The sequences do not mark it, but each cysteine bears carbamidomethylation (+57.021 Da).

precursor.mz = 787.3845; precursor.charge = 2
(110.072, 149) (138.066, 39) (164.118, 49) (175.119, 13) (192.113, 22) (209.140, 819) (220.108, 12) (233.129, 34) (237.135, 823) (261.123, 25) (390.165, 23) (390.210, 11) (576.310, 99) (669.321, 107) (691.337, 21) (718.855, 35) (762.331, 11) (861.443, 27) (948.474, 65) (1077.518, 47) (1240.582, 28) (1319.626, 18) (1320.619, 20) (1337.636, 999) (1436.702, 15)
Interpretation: HVPYESGIDSVGSAR (0.99)
PTMs: none
Monoisotopic mass: 1572.7532 Da
Backbone bonds with an ion: 10 of 14
Protein match: NADH-quinone oxidoreductase subunit A (nuoA, Q7N2I7)
Organism: Photorhabdus laumondii
Measured neutral mass: 1572.754 Da
Ion assignments: 110.072 = imm. H | 175.119 = y1 | 209.140 = a2 | 233.129 = int. PY-CO | 237.135 = b2 | 261.123 = int. PY | 390.165 = int. PYE | 390.210 = y4 | 576.310 = y6 | 669.321 = y13^2+ | 691.337 = y7 | 718.855 = y14^2+ | 861.443 = y9 | 948.474 = y10 | 1077.518 = y11 | 1240.582 = y12 | 1319.626 = y13-H2O | 1320.619 = y13-NH3 | 1337.636 = y13 | 1436.702 = y14

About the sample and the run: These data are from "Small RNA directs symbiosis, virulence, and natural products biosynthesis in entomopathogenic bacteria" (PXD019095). organism=Photorhabdus laumondii. Digest: trypsin. Spectra from Q Exactive.